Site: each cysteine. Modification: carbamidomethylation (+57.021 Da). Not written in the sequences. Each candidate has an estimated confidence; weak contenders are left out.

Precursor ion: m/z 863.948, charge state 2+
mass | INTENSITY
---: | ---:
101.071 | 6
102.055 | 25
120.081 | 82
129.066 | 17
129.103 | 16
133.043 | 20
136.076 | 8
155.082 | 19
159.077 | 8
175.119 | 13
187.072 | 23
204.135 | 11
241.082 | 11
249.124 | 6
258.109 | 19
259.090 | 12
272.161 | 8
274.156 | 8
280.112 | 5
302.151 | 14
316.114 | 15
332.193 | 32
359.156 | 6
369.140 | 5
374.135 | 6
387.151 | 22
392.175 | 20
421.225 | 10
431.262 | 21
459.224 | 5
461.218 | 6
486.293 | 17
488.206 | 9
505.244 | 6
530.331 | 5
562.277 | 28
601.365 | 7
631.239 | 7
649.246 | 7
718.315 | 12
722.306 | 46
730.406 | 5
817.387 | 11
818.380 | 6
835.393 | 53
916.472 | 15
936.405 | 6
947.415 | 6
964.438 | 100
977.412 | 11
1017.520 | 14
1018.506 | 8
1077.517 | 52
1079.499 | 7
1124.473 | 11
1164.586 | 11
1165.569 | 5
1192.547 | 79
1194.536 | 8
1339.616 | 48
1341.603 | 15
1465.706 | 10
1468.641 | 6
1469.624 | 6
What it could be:
1) TGIYYTDNSILPEIK, weak
Peak labels:
imm(E)	102.055
y1-H2O	129.103
imm(Y)	136.076
b2	159.077
b3	272.161
y4	486.293
Likely interfering peptide: AGEEFDIELCGLGCR (2+), giving b2 129.066, y1 175.119, b3 258.109, b4 387.151, y5 562.277, b6 649.246, y6 722.306, y7 835.393, y8 964.438, y9 1077.517, y10 1192.547, y11 1339.616

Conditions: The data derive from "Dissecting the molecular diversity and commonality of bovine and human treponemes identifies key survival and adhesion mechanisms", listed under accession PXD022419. Experimental condition: organism: Treponema pedis; material: cell pellet. The proteins had been digested by trypsin. Instrument for these spectra: Q Exactive.